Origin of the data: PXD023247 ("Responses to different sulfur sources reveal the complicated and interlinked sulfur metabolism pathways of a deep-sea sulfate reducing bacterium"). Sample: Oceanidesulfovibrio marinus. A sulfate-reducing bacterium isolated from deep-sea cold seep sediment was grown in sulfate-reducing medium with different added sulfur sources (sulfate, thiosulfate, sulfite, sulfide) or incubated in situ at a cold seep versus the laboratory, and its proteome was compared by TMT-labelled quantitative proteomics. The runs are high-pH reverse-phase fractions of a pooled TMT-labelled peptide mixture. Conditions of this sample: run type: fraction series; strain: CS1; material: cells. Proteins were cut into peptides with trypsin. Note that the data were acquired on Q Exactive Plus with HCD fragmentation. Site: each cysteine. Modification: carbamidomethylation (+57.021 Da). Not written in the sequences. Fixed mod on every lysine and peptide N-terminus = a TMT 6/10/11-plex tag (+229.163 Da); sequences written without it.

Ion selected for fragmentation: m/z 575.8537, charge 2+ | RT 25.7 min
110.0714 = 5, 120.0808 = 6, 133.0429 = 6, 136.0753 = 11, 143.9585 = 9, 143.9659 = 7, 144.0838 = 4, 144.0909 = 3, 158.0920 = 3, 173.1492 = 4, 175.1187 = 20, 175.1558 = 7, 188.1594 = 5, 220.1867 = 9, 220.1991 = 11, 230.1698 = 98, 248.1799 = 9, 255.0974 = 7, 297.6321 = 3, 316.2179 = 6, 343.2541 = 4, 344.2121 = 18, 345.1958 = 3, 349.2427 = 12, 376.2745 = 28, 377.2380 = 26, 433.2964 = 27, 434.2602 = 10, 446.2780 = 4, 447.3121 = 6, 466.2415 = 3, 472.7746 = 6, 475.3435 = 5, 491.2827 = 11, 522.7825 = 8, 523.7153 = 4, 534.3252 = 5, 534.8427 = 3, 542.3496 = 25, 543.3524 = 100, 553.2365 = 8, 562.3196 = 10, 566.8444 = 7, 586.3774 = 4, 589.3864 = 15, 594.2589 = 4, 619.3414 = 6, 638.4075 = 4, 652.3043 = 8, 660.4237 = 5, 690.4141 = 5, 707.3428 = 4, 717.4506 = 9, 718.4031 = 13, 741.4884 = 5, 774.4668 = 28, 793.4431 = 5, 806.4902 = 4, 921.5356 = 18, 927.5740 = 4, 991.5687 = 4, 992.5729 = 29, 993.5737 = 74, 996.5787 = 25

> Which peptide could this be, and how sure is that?
FGGAGVGK (99%)

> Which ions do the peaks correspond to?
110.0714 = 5 ?, 120.0808 = 6 F immonium, 133.0429 = 6 ?, 136.0753 = 11 ?, 143.9585 = 9 ?, 143.9659 = 7 ?, 144.0838 = 4 ?, 144.0909 = 3 ?, 158.0920 = 3 ?, 173.1492 = 4 ?, 175.1187 = 20 ?, 175.1558 = 7 ?, 188.1594 = 5 ?, 220.1867 = 9 ?, 220.1991 = 11 ?, 230.1698 = 98 cleaved tag, 248.1799 = 9 ?, 255.0974 = 7 ?, 297.6321 = 3 ?, 316.2179 = 6 ?, 343.2541 = 4 ?, 344.2121 = 18 ?, 345.1958 = 3 ?, 349.2427 = 12 a1, 376.2745 = 28 y1, 377.2380 = 26 b1, 433.2964 = 27 y2, 434.2602 = 10 b2, 446.2780 = 4 ?, 447.3121 = 6 ?, 466.2415 = 3 ?, 472.7746 = 6 ?, 475.3435 = 5 ?, 491.2827 = 11 b3, 522.7825 = 8 ?, 523.7153 = 4 ?, 534.3252 = 5 a4, 534.8427 = 3 ?, 542.3496 = 25 ?, 543.3524 = 100 ?, 553.2365 = 8 ?, 562.3196 = 10 b4, 566.8444 = 7 precursor-H2O(2+), 586.3774 = 4 ?, 589.3864 = 15 y4, 594.2589 = 4 ?, 619.3414 = 6 b5, 638.4075 = 4 ?, 652.3043 = 8 ?, 660.4237 = 5 y5, 690.4141 = 5 a6, 707.3428 = 4 ?, 717.4506 = 9 y6, 718.4031 = 13 b6, 741.4884 = 5 ?, 774.4668 = 28 y7, 793.4431 = 5 ?, 806.4902 = 4 ?, 921.5356 = 18 ?, 927.5740 = 4 ?, 991.5687 = 4 ?, 992.5729 = 29 ?, 993.5737 = 74 ?, 996.5787 = 25 ?

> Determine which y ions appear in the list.
y1, y2, y4, y5, y6 and y7.